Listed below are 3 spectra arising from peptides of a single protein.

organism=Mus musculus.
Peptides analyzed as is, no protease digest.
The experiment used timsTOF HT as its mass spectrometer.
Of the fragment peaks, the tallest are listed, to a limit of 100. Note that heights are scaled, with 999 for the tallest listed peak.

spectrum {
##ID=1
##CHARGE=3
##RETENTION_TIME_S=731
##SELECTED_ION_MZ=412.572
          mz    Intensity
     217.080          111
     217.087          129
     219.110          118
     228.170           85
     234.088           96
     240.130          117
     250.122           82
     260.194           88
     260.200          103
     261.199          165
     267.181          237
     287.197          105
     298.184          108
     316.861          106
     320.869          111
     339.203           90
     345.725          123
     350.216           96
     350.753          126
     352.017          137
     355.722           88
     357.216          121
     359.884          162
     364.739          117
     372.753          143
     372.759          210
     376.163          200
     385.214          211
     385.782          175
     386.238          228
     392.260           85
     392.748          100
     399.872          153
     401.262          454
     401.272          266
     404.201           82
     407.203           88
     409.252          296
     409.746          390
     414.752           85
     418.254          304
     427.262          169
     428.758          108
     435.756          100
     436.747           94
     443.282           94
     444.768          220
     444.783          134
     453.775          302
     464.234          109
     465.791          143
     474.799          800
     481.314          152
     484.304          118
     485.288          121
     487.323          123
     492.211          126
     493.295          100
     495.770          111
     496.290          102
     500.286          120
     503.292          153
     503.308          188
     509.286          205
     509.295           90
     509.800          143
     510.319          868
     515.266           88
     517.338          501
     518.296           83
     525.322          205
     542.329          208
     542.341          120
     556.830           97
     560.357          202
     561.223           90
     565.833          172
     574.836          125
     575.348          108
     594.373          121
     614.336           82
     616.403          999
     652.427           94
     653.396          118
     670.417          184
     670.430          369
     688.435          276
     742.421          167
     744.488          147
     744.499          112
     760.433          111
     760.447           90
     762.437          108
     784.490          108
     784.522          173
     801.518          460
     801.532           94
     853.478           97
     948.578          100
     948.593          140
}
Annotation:
| m/z | ion |
|---|---|
| 260.194 | y2 |
| 517.338 | y4 |
| 616.403 | y5 |
| 744.499 | y6 |
| 372.753 | y6^2 |
| 801.518 | y7 |
| 401.262 | y7^2 |
| 948.593 | y8 |
| 474.799 | y8^2 |
| 510.319 | y9^2 |
| 574.836 | y10^2 |
| 217.080 | b2 |
| 492.211 | b5 |
| 784.490 | y7-17 |
| 392.260 | y7-18^2 |
| 392.748 | y7-17^2 |
| 465.791 | y8-18^2 |
| 565.833 | y10-18^2 |
| 339.203 | internal VKE-18 |
| 357.216 | internal VKE |
| 386.238 | internal KEK |
Ranking:
#1 SEAFGKVKEKL [0.99]

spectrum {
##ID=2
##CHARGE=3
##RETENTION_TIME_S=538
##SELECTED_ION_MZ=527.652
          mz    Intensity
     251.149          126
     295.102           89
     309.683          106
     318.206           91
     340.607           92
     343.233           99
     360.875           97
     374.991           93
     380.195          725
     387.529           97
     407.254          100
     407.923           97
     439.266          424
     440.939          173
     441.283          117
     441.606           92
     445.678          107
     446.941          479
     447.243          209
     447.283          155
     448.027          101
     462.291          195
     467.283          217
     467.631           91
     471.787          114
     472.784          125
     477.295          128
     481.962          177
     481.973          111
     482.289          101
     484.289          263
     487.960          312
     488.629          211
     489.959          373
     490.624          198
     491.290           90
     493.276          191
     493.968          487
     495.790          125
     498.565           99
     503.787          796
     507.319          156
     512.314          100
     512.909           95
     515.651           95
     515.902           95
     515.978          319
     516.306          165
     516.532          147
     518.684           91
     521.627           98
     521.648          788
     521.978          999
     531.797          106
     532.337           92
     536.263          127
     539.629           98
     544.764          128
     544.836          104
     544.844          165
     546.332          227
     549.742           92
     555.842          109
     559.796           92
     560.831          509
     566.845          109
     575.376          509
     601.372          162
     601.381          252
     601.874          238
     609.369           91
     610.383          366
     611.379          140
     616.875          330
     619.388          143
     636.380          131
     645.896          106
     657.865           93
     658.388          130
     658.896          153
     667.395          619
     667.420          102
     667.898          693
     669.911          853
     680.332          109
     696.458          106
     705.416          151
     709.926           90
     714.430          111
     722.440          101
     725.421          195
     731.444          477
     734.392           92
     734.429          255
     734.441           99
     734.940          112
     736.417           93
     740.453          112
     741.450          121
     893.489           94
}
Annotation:
| m/z | ion |
|---|---|
| 462.291 | y4 |
| 575.376 | y5 |
| 544.836 | y9^2 |
| 601.381 | y10^2 |
| 669.911 | y11^2 |
| 446.941 | y11^3 |
| 734.429 | y12^2 |
| 489.959 | y12^3 |
| 380.195 | b3 |
| 493.276 | b4 |
| 439.266 | b7^2 |
| 503.787 | b8^2 |
| 616.875 | b10^2 |
| 667.395 | b11^2 |
| 731.444 | b12^2 |
| 471.787 | y8-18^2 |
| 725.421 | y12-18^2 |
| 658.388 | b11-18^2 |
| 722.440 | b12-18^2 |
| 521.648 | precursor-18^3 |
| 521.978 | precursor-17^3 |
| 343.233 | internal LTK |
| 658.896 | b11-18^2 iso1 |
| 667.898 | b11^2 iso1 |
Ranking:
#1 IEHIKQKEILTKT [0.99]

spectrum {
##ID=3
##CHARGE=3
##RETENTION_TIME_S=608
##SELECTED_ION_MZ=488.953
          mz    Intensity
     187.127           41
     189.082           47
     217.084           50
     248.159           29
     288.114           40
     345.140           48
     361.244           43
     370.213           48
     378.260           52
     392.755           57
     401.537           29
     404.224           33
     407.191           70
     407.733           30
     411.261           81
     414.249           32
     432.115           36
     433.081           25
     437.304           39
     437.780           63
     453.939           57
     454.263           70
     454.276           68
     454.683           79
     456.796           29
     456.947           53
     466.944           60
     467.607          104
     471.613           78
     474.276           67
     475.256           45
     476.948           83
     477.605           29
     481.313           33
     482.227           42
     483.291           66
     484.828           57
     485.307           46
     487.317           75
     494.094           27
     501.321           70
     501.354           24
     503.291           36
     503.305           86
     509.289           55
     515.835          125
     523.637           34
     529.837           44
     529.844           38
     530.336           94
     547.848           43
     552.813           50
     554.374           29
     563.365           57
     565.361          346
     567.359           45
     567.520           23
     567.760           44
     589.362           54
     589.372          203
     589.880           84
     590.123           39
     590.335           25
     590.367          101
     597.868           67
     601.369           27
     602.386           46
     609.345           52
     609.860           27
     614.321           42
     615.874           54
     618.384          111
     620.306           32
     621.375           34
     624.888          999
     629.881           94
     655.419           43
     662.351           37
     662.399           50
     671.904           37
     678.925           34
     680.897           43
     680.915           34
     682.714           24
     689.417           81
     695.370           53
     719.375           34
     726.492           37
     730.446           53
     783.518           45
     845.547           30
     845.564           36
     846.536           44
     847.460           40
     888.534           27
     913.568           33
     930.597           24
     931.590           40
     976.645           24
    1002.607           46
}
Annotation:
| m/z | ion |
|---|---|
| 248.159 | y2 |
| 361.244 | y3 |
| 618.384 | y5 |
| 845.547 | y7 |
| 487.317 | y8^2 |
| 515.835 | y9^2 |
| 589.372 | y10^2 |
| 624.888 | y11^2 |
| 689.417 | y12^2 |
| 217.084 | b2 |
| 288.114 | b3 |
| 620.306 | b6 |
| 719.375 | b7 |
| 847.460 | b8 |
| 552.813 | b10^2 |
| 609.345 | b11^2 |
| 615.874 | y11-18^2 |
| 680.897 | y12-17^2 |
| 485.307 | internal KVKE |
Ranking:
#1 SEAFGKVKEKLKT [0.99]

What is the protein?
Apolipoprotein C-I (Apoc1, P34928).

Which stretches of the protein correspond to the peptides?
IEHIKQKEILTKT (56-68), SEAFGKVKEKL (73-83), SEAFGKVKEKLKT (73-85).

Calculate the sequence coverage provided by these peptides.
26 of 88 residues; coverage 30%.